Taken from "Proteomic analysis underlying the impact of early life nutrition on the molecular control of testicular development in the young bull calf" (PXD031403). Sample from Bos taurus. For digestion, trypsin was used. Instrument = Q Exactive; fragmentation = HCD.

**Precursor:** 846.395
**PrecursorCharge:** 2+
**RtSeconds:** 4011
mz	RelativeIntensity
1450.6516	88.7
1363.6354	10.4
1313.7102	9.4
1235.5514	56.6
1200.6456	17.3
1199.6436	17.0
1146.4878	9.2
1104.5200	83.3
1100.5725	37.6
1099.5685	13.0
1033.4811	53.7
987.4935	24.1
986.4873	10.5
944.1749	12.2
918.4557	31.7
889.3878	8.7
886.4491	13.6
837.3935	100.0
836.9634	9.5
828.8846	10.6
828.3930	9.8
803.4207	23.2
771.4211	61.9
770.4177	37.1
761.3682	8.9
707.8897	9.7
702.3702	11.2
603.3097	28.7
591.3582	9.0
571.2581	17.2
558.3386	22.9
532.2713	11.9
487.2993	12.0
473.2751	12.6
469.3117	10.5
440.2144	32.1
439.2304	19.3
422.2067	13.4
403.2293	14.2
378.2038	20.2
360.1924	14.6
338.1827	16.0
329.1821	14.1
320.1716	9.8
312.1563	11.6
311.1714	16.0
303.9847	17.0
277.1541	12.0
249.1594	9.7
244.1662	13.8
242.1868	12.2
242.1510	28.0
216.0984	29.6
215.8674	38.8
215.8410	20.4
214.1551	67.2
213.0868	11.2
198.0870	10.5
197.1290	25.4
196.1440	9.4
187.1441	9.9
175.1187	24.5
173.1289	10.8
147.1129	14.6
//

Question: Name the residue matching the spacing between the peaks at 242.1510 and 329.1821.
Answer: Difference 87.0311, in line with serine (S) (residue mass 87.0320).

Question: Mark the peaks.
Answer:
175.1187	y1
198.0870	SQ-H2O internal
214.1551	a2
216.0984	SQ internal
242.1510	b2
311.1714	b3-H2O
312.1563	b3-NH3
329.1821	b3
403.2293	y3
439.2304	b4-H2O
440.2144	b4-NH3
532.2713	y4
571.2581	b5-NH3
603.3097	y5
702.3702	y6
803.4207	y7
837.3935	precursor-H2O++
889.3878	b8
918.4557	y8
1033.4811	y9
1104.5200	y10
1235.5514	y11
1363.6354	y12
1450.6516	y13

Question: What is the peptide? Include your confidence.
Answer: QISQMADDTVAELDR (90%)
Probable second peptide in the scan: LYTLVLTDPDAPSRK (2+, m/z 844.97): y1 147.1129, b2 277.1541, b3 378.2038, y4 487.2993, y5 558.3386, y7 770.4177, y9 986.4873, y10 1099.5685